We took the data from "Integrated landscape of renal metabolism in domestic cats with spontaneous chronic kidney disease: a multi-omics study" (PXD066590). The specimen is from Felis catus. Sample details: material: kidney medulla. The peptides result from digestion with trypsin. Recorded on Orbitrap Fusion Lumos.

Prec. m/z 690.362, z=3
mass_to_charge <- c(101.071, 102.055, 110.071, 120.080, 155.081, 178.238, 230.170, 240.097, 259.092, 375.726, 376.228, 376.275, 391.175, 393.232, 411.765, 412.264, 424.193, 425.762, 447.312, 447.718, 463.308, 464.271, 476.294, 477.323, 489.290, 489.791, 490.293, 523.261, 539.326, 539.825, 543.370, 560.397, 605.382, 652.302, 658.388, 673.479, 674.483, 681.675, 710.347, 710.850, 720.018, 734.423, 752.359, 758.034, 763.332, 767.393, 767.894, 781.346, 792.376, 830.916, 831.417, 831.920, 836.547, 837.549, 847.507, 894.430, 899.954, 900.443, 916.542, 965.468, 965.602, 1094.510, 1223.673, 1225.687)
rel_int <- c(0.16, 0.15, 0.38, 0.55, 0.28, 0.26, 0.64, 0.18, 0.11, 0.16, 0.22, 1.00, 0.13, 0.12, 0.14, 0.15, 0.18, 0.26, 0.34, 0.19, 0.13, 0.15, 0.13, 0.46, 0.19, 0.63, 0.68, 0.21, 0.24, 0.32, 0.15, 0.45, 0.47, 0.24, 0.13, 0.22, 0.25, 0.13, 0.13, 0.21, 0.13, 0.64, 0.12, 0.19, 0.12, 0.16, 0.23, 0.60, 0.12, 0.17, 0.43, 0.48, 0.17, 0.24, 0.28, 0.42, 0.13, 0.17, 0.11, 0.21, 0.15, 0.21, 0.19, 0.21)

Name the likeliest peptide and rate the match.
{"HSQAVEELAEQLEQTK[+229.1629]": 0.99}

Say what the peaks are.
Q immonium 101.071
E immonium 102.055
H immonium 110.071
whole tag 230.170
y1 376.275
b7 2+ 391.175
b4 424.193
b8 2+ 447.718
y2 477.323
b5 523.261
y3 605.382
b6 652.302
y4 734.423
b7-H2O 763.332
b7 781.346
y5 847.507
b8 894.430
b9 965.468
b10 1094.510